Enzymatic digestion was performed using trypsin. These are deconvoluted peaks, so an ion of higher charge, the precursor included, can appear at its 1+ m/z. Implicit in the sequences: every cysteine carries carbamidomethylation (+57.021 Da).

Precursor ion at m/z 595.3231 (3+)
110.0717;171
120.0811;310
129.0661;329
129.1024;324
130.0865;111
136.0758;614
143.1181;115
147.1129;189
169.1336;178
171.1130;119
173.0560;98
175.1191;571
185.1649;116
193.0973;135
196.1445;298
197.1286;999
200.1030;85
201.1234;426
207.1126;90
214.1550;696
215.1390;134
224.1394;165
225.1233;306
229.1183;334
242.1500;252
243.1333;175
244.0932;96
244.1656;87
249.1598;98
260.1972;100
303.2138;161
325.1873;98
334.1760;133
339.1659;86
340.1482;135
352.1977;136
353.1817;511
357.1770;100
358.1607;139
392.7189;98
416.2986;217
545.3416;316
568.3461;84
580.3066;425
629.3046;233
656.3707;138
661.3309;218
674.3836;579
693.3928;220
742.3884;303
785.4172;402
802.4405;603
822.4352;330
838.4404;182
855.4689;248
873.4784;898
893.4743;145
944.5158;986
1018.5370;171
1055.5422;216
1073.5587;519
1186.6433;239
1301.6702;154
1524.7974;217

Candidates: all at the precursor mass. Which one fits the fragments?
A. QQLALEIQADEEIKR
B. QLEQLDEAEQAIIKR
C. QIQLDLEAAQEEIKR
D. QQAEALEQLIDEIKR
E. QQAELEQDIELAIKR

The answer is C. Ion types: b and y; matched: 5 for A, 4 for B, 12 for C, 4 for D and 3 for E.

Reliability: 0.99
Ion assignments: y(1) at 175.1191 | y(2) at 303.2138 | y(3) at 416.2986 | y(4) at 545.3416 | y(5) at 674.3836 | y(6) at 802.4405 | y(7) at 873.4784 | y(8) at 944.5158 | y(9) at 1073.5587 | y(10) at 1186.6433 | y(11) at 1301.6702 | b(2) at 242.1500 | y(5)-H2O at 656.3707 | y(6)-NH3 at 785.4172 | y(6)-H2O++ at 392.7189 | y(7)-H2O at 855.4689 | y(9)-H2O at 1055.5422 | y(13)-H2O at 1524.7974 | b(2)-H2O at 224.1394 | b(2)-NH3 at 225.1233 | b(3)-H2O at 352.1977 | b(3)-NH3 at 353.1817 | b(5)-H2O at 580.3066 | b(6)-H2O at 693.3928 | b(7)-H2O at 822.4352 | b(8)-H2O at 893.4743 | a(2) at 214.1550 | int AQ at 200.1030 | int LD-CO at 201.1234 | int LE-CO at 215.1390 | int LD at 229.1183 | int LE at 243.1333 | int DLE-H2O at 340.1482 | int QLD at 357.1770 | int DLE at 358.1607